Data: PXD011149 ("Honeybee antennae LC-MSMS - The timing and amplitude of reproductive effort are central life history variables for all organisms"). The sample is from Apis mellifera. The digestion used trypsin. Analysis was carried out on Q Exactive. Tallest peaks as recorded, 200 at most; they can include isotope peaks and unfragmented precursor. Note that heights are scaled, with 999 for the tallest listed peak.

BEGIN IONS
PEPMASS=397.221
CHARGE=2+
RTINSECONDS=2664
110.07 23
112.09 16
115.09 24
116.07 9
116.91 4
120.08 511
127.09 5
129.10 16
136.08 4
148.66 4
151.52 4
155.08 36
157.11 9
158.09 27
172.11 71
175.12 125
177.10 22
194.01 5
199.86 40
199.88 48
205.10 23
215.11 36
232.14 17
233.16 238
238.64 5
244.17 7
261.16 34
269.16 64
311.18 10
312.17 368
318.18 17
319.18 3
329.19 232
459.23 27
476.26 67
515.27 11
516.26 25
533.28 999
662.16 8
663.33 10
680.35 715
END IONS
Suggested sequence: IFGFPGR
Confidence: secure, 99%
Alternative assignments: n/a
Modifications: none | Molecular formula: C39H56N10O8 | Intensity explained: 91% | Cleavages seen: 6 of 6 | Taxon: Apis mellifera | Measured neutral mass: 792.427 Da
Peak assignments: {"175.12": "y1", "232.14": "y2", "329.19": "y3", "476.26": "y4", "238.64": "y4 2+", "533.28": "y5", "680.35": "y6", "261.16": "b2", "318.18": "b3", "157.11": "y1-H2O", "158.09": "y1-NH3", "215.11": "y2-NH3", "311.18": "y3-H2O", "312.17": "y3-NH3", "459.23": "y4-NH3", "516.26": "y5-NH3", "663.33": "y6-NH3", "233.16": "a2", "127.09": "int PG-CO", "155.08": "int PG", "177.10": "int FG-CO", "205.10": "int FG", "112.09": "Imm-R-NH3", "120.08": "Imm-F"}